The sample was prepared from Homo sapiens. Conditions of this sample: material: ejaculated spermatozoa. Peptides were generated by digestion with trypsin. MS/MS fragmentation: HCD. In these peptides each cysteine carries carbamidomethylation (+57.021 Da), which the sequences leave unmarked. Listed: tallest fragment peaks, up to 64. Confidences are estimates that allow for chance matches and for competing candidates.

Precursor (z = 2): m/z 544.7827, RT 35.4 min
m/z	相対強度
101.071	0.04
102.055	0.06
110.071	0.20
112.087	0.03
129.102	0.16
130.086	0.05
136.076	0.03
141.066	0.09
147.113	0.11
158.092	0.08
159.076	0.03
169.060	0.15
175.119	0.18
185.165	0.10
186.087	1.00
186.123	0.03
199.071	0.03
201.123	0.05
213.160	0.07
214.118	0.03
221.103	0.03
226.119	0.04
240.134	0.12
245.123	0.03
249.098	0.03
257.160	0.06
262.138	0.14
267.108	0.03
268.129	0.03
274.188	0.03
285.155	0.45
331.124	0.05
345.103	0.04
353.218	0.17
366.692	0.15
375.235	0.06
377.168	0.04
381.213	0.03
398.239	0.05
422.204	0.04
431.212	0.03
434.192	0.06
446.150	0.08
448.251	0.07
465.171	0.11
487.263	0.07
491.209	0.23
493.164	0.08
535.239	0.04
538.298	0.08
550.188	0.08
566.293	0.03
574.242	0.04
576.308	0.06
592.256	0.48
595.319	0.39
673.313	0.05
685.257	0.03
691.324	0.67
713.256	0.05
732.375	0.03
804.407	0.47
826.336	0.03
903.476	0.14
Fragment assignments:
* 129.102 = y1-H2O
* 130.086 = y1-NH3
* 141.066 = internal-TG-H2O
* 147.113 = y1
* 158.092 = a2
* 159.076 = internal-TG
* 169.060 = b2-NH3
* 185.165 = internal-VI-CO
* 186.087 = b2
* 186.123 = internal-NV-CO
* 201.123 = internal-VT
* 213.160 = internal-VI
* 214.118 = internal-NV
* 257.160 = a3
* 262.138 = y2
* 268.129 = b3-NH3
* 285.155 = b3
* 331.124 = internal-TGGD
* 345.103 = internal-GGDD
* 377.168 = y3
* 381.213 = b4-NH3
* 398.239 = b4
* 491.209 = y5
* 574.242 = y6-H2O
* 592.256 = y6
* 673.313 = y7-H2O
* 691.324 = y7
* 804.407 = y8
* 903.476 = y9
Proposed peptide: ANVIVTGGDDK [99%]
Modified residues: none; Chemical formula: C45H77N13O18; Monoisotopic mass: 1087.5510 Da; Share of listed intensity explained: 65%; Protein: WD repeat-containing protein 64 (WDR64, B1ANS9); Position in protein: 335-345; Organism: Homo sapiens; Order taken from the database: A1-N2